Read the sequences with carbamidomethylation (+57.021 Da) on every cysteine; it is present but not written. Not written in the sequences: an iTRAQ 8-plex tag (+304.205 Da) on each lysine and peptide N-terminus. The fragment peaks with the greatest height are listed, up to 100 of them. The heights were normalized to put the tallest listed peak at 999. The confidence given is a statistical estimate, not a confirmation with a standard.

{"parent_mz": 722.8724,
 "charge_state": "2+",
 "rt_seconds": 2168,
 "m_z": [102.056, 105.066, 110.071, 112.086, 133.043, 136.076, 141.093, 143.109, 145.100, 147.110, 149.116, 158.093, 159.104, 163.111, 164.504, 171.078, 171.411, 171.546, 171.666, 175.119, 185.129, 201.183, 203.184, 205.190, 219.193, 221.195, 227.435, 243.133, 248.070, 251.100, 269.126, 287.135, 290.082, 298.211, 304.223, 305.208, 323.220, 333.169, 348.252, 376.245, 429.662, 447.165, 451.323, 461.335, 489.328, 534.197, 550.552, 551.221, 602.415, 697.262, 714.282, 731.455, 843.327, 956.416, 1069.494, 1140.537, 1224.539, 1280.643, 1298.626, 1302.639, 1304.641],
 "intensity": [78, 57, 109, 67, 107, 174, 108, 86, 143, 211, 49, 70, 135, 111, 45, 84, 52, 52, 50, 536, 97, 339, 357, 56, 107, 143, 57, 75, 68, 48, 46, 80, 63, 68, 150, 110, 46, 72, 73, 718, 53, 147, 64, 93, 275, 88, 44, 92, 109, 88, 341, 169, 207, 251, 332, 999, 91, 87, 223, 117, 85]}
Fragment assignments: 102.056 imm E, 112.086 imm R-NH3, 133.043 imm C(cam), 136.076 imm Y, 158.093 y1-NH3, 175.119 y1, 243.133 IE internal, 248.070 SC internal, 251.100 YS internal, 287.135 y2-NH3, 290.082 CE internal, 348.252 a1, 376.245 b1, 447.165 y3-NH3, 461.335 a2, 489.328 b2, 534.197 y4-NH3, 551.221 y4, 602.415 b3, 697.262 y5-NH3, 714.282 y5, 731.455 b4, 843.327 y6, 956.416 y7, 1069.494 y8
Match: ALIEYSCER
P(correct): 99%
Mods: only the fixed ones
Molecular formula: C55[13C]7H101N16[15N]O20S
Precursor mass error: -2.2 ppm
Explained intensity: 48%
Backbone bonds with an ion: 6 of 8
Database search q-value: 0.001
Neutral mass: 1443.730 Da

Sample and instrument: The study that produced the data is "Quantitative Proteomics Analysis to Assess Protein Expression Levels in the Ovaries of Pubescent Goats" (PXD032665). The analysed material came from Capra hircus. Recorded for this sample: strain: Anhui white goat; material: ovary; itraq mix: prepubertal and pubertal ovaries. Cleavage enzyme: trypsin. These spectra were measured on Q Exactive HF.